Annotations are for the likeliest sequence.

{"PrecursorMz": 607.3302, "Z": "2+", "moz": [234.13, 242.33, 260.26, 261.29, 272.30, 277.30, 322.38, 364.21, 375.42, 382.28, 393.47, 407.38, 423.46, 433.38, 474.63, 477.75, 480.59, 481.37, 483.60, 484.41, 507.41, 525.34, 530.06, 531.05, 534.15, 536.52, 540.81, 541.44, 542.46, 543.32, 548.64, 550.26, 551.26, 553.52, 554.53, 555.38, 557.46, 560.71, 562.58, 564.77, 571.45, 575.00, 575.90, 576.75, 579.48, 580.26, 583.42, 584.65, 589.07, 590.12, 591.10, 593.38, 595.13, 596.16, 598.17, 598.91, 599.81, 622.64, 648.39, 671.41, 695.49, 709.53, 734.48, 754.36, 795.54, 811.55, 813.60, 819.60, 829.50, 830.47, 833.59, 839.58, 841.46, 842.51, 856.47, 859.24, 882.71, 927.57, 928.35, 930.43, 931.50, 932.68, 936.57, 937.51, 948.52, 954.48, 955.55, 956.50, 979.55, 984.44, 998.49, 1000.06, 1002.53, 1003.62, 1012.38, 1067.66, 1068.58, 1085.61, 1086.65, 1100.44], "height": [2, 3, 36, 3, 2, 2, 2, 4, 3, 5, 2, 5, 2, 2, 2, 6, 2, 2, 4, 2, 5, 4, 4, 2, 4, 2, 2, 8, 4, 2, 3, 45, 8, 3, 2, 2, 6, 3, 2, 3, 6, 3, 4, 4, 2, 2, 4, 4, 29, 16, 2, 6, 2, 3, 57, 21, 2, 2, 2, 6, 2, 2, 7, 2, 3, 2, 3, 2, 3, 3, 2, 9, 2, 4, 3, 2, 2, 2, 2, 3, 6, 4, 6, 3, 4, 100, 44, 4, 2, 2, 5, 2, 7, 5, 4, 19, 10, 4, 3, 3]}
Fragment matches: [(260.26, "y2"), (375.42, "y3"), (813.60, "y7"), (557.46, "b5"), (671.41, "b6"), (839.58, "b8"), (954.48, "b9"), (1067.66, "b10"), (525.34, "y5-H2O"), (795.54, "y7-H2O"), (936.57, "b9-H2O"), (598.17, "prec-H2O++"), (955.55, "b9 13C"), (1068.58, "b10 13C")]
Call: LSAERNPADLK (confident)
Modifications: none
Chemical formula: C51H88N16O18
Theoretical neutral mass: 1212.6463 Da
Precursor error: -0.3 ppm
Matched intensity: 45%
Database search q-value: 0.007

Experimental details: Organisms in this study: Bathymodiolus thermophilus and Bathymodiolus azoricus. Protease: trypsin. Expect fragment mass errors of up to 0.5 m/z.